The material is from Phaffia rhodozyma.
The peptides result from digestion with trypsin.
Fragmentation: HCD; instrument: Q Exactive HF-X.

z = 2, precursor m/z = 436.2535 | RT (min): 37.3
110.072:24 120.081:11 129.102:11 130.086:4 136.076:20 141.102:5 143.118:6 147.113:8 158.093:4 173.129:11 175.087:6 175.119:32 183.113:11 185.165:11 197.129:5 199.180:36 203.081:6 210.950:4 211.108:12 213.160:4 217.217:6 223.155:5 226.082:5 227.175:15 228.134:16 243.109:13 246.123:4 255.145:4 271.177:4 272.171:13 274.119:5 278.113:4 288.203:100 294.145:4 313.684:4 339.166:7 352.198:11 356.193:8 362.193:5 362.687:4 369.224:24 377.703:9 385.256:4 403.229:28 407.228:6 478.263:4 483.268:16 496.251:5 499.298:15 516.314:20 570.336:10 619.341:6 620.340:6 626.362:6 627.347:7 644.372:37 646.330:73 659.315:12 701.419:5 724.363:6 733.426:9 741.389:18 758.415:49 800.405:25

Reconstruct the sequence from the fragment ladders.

Converting the precursor at m/z 436.2535 (2+) to neutral mass gives 870.492 Da.

y ions read from the C-terminal end; the starting point is water plus a proton (19.018):
y1 175.119: +156.101 = R
y2 288.203: +113.084 = L/I
y3 403.229: +115.026 = D
y4 516.314: +113.085 = L/I
y5 644.372: +128.058 = Q
y6 758.415: +114.043 = N
From the final y ion to the full peptide (MH+): 113.08 = L/I

b-ion series, N-terminus onward, starting at 1.007 (a proton):
b2 228.134: +227.127 = a gap consistent with A + R, or L/I + N, or Q + V
b3 356.193: +128.059 = Q

Assigned peptide INQIDIR, theoretical mass 870.492 Da. The masses do not tell L from I, so that choice is not read from the ladders.

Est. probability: 99%
Explained peaks:
y1-NH3 158.093
y1 175.119
b2-NH3 211.108
b2 228.134
internal-NQ 243.109
y2-NH3 271.177
y2 288.203
y5-H2O++ 313.684
b3-NH3 339.166
b3 356.193
y3 403.229
y4 516.314
y5-H2O 626.362
y5-NH3 627.347
y5 644.372
y6-NH3 741.389
y6 758.415